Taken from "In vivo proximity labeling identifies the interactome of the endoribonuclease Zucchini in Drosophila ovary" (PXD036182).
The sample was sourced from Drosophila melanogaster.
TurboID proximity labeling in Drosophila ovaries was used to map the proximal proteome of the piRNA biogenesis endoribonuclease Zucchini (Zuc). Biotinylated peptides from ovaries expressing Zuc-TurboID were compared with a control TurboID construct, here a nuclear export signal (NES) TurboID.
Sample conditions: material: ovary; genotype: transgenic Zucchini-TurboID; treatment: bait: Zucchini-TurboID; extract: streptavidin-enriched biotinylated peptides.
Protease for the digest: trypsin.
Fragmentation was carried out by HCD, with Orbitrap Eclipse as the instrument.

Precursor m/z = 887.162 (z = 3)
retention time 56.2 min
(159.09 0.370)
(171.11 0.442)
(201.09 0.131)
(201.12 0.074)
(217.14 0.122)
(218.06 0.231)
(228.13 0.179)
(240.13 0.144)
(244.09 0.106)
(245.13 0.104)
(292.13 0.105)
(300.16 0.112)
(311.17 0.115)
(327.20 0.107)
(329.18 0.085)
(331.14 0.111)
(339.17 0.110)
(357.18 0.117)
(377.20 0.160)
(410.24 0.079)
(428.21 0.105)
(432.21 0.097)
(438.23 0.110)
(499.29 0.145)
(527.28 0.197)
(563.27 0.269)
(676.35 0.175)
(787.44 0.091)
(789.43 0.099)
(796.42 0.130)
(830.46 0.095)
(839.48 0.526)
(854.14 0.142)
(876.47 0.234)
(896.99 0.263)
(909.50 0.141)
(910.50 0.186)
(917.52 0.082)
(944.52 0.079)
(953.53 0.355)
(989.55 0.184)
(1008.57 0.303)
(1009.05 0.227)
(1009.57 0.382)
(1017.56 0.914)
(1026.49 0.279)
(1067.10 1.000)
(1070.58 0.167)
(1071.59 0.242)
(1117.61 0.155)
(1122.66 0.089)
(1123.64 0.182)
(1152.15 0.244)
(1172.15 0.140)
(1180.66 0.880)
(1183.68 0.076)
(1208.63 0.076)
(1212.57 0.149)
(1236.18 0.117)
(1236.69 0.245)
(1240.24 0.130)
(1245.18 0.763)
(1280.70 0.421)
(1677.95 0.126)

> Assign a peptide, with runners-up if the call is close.
VAEGGLVQLDYRIKQLSLLGETEK (confidence 99%)

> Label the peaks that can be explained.
171.11  b2+
201.09  internal AE
201.12  internal LS
228.13  internal VQ
244.09  internal EGG
300.16  b3+
327.20  internal GGLV
329.18  a4+
339.17  b4-H2O+
357.18  b4+
377.20  y3+
499.29  a6+
527.28  b6+
563.27  y5+
676.35  y6+
787.44  y21+++
789.43  y7+
830.46  y22+++
839.48  y14++
854.14  y23+++
876.47  y8+
896.99  y15++
944.52  y16-H2O++
953.53  y16++
989.55  y9+
1008.57  y17-H2O++
1009.05  y17-NH3++
1017.56  y17++
1067.10  y18++
1117.61  y10+
1123.64  y19++
1152.15  y20++
1172.15  y21-NH3++
1180.66  y21++
1236.18  y22-H2O++
1236.69  y22-H2O++ 13C
1245.18  y22++
1280.70  y23++
1677.95  y14+